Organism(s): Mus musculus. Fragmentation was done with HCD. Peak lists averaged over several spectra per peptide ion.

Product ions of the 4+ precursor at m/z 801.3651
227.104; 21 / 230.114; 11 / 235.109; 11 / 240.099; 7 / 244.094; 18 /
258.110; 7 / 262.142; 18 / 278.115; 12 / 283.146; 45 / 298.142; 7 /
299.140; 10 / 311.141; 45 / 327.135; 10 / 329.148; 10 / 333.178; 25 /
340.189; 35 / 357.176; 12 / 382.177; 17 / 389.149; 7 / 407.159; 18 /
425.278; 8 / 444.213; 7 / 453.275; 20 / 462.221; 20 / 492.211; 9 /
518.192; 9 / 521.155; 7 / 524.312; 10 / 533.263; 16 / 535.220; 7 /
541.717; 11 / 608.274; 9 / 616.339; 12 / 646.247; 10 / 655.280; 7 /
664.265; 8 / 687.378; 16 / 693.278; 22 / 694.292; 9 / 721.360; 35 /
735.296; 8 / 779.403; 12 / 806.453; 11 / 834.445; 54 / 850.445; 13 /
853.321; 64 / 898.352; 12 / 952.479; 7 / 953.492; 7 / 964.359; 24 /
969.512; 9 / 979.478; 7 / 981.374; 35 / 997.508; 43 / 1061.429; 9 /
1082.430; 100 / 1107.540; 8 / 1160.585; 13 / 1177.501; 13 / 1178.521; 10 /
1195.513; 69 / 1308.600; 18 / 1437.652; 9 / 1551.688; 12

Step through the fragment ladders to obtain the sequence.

The precursor m/z of 801.3651 at charge 4+ translates to a neutral mass of 3201.431 Da.

y ladder from the C-terminus, baseline water + proton = 19.018:
y2 262.142: +243.124 = possibly D + K, or R + S (order not shown)
y3 333.178: +71.036 = A
y4 462.221: +129.043 = E
y5 533.263: +71.042 = A
y 853.321: +320.058 = a gap, left open
y 981.374: +128.053 = Q
y 1082.430: +101.056 = T
y 1195.513: +113.083 = L/I
y 1308.600: +113.087 = L/I
y 1437.652: +129.052 = E
y 1551.688: +114.036 = N
Taking the last y ion from MH+ leaves 1650.75 = a gap, left open

For the b series, read from the N-terminus and start from a proton (1.007):
b2 311.141: +310.134 = possibly F + Y (order not shown)
b3 382.177: +71.036 = A
b5 608.274: +226.097 = possibly E + P (order not shown)
b6 721.360: +113.086 = L/I
b7 834.445: +113.085 = L/I
b8 997.508: +163.063 = Y
b9 1160.585: +163.077 = Y

Given the precursor mass, the b ion at 1160.585 and the y ion at 1551.688 break bonds that are 491.17 apart: a gap, left open

Together the steps give <310.134>A<226.097>LLYY<491.17>NELLTQ<320.058>AEA<243.124>, with each open stretch written as its mass. Any L could be I.

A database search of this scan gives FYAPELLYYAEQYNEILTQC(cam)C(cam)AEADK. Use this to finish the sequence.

- FY: calculated 310.132, observed 310.134
- PE: calculated 226.095, observed 226.097
- AEQY: calculated 491.202, observed 491.17
- C(cam)C(cam): calculated 320.061, observed 320.058
- DK: calculated 243.122, observed 243.124
Peptide mass: 3201.431 Da (calculated).

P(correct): 99%
Fragment annotation:
ion	m/z
y9	1082.430
y10	1195.513
y7	853.321
b7	834.445
a2	283.146
b2	311.141
b8	997.508
internal-PEL	340.189
y8	981.374
b6	721.360
y3	333.178
y8-NH3	964.359
internal-PE	227.104
internal-PELL	453.275
y4	462.221
internal-NE	244.094
internal-YNE	407.159
y2	262.142
y11	1308.600
b3	382.177
y5	533.263
b9	1160.585
y10-H2O	1177.501
internal-PELLYY	779.403
internal-YN	278.115
internal-PELLY	616.339
y13	1551.688
internal-NEI	357.176
internal-TQ	230.114
internal-YA	235.109
a7	806.453
y9++	541.717
internal-YY-CO	299.140
y10-H2O isotope	1178.521
internal-AEQ	329.148
internal-YY	327.135
b5	608.274
internal-YAEQ	492.211
y12	1437.652
a8	969.512
internal-EQ-H2O	240.099
internal-APE	298.142
internal-EQ	258.110
internal-EQYN	535.220
internal-C(cam)C(cam)AE	521.155
internal-YNE-H2O	389.149
y4-H2O	444.213